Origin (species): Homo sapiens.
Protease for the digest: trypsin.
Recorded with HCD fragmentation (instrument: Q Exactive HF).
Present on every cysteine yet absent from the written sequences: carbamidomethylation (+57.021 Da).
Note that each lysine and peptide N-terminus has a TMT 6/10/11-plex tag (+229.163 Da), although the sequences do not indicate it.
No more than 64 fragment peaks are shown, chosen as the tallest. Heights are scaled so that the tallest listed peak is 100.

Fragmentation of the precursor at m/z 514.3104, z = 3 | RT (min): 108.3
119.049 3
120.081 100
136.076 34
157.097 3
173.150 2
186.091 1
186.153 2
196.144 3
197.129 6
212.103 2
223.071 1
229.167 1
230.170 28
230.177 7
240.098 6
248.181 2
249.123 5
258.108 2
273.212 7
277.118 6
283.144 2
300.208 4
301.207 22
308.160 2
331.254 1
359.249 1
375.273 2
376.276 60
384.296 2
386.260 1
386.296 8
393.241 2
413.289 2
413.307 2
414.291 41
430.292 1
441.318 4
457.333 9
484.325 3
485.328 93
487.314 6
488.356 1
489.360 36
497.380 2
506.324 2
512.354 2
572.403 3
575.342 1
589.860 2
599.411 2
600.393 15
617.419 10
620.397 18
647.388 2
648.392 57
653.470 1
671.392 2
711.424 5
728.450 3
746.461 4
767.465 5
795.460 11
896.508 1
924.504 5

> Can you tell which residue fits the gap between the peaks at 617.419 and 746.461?
The match is glutamate (E): gap 129.042, residue mass 129.043.

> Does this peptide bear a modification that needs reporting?
Negative.

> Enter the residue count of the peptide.
Number of residues: 9.

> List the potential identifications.
ALAYFEQLK 99%

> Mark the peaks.
376.276: y_1
489.360: y_2
617.419: y_3
746.461: y_4
301.207: b_1
414.291: b_2
485.328: b_3
648.392: b_4
795.460: b_5
924.504: b_6
359.249: y_1-17
599.411: y_3-18
600.393: y_3-17
728.450: y_4-18
273.212: a_1
386.296: a_2
457.333: a_3
620.397: a_4
767.465: a_5
896.508: a_6
240.098: int(EQ-18)
249.123: int(FE-28)
258.108: int(EQ)
277.118: int(FE)
120.081: F immonium
136.076: Y immonium
230.170: intact tag

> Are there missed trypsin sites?
It has none.

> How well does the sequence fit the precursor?
The deviation from the calculated m/z of 514.3095 is +1.8 ppm.

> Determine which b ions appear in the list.
b1, b2, b3, b4, b5 and b6.

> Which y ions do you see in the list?
y1, y2, y3 and y4.